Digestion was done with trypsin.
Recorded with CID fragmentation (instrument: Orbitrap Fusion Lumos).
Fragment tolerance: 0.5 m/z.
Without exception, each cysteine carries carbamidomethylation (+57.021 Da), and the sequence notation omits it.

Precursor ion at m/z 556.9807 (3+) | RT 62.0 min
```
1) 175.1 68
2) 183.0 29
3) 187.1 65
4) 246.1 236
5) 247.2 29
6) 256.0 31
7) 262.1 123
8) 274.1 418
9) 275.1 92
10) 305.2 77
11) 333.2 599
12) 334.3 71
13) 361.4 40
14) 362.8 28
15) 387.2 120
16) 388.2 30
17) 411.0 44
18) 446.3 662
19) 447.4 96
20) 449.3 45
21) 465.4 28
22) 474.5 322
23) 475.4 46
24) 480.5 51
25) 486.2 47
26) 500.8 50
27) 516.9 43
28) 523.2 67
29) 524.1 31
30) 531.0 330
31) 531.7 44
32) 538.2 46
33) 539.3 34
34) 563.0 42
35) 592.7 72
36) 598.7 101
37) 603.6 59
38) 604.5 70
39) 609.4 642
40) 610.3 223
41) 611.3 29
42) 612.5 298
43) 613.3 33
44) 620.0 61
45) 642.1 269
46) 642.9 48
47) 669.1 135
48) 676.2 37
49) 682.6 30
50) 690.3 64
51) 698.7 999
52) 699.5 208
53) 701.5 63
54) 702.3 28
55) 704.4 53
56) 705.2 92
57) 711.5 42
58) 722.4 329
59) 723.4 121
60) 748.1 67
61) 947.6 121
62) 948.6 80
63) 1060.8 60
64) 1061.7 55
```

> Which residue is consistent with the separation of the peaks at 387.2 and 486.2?
Subtraction gives 99.0, which matches the residue mass of valine (V) (99.1).

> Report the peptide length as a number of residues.
The peptide is 14 residues long.

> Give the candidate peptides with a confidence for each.
SWLVHVPQLYLASR [0.99]

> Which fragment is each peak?
175.1 [y1 +R]; 262.1 [y2 +S]; 333.2 [y3 +A]; 446.3 [y4 +L]; 609.4 [y5 +Y]; 305.2 [y5++]; 642.1 [y11++]; 698.7 [y12++ +L]; 274.1 [b2 +SW]; 387.2 [b3 +L]; 486.2 [b4 +V]; 531.0 [b9++]; 612.5 [b10++ +Y]; 669.1 [b11++ +L]; 748.1 [b13++ +AS]; 246.1 [a2]; 474.5 [y8++ or b8++]; 722.4 [y6 or b6]; 947.6 [y8 or b8]; 388.2 [b3 13C]; 447.4 [y4 13C]; 610.3 [y5 13C]